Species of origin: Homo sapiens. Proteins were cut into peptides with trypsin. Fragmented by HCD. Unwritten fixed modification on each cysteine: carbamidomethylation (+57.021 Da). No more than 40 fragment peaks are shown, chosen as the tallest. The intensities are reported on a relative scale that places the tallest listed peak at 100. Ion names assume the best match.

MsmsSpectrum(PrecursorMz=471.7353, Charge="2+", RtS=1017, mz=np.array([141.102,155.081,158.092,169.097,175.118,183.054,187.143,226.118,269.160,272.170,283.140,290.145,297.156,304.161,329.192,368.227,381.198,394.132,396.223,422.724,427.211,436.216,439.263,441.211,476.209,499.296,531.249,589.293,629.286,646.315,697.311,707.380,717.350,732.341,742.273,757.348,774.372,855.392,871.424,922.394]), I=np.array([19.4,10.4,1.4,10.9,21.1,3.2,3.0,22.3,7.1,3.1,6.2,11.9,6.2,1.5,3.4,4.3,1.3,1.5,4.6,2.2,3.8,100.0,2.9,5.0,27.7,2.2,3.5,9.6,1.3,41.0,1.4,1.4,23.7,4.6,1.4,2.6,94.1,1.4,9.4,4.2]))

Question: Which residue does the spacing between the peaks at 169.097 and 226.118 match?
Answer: For a gap of 57.021, the match is glycine (G), with residue mass 57.021.

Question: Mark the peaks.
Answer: 175.118 (y1) | 290.145 (y2) | 476.209 (y4) | 589.293 (y5) | 646.315 (y6) | 717.350 (y7) | 774.372 (y8) | 871.424 (y9) | 436.216 (y9++) | 169.097 (b2) | 226.118 (b3) | 297.156 (b4) | 158.092 (y1-NH3) | 629.286 (y6-NH3) | 757.348 (y8-NH3) | 427.211 (y9-H2O++) | 141.102 (a2) | 269.160 (a4) | 155.081 (int. PG) | 283.140 (int. PGAG) | 396.223 (int. PGAGL)

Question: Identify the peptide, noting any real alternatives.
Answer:
1. APGAGLGQ[+0.9840]DR - very high, 99%